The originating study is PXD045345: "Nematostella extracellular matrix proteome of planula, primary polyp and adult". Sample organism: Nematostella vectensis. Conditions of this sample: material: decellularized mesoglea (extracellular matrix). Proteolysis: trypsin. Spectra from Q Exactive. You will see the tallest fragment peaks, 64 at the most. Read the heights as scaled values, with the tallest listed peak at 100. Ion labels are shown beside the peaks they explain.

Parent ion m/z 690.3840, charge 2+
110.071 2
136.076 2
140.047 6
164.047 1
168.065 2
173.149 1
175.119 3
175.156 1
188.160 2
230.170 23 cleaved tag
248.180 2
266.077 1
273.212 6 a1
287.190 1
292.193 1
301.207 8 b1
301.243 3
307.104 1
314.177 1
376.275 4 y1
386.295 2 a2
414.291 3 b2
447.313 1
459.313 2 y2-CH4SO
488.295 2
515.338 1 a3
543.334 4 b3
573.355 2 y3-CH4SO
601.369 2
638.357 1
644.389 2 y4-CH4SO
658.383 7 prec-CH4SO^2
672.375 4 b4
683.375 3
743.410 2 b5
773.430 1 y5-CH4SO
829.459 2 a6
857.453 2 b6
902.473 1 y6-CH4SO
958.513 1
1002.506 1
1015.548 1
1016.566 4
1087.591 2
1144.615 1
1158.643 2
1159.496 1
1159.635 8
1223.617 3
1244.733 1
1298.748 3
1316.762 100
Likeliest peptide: (tmt)-ALEEANM(ox)K(tmt) - fairly high; alternatively (tmt)-ALEEM(ox)NAK(tmt) - very low
Modifications: a TMT 6/10/11-plex tag on the N-terminus, oxidation on M7 and a TMT 6/10/11-plex tag on K8 | Molecular formula: C53[13C]8H104N12[15N]2O19S | Theoretical neutral mass: 1378.7532 Da | Mass error: +0.2 ppm | Share of listed intensity explained: 31% | Bonds covered: 7 of 7 | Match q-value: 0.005 | Precursor neutral mass: 1378.753 Da | Order taken from the database: none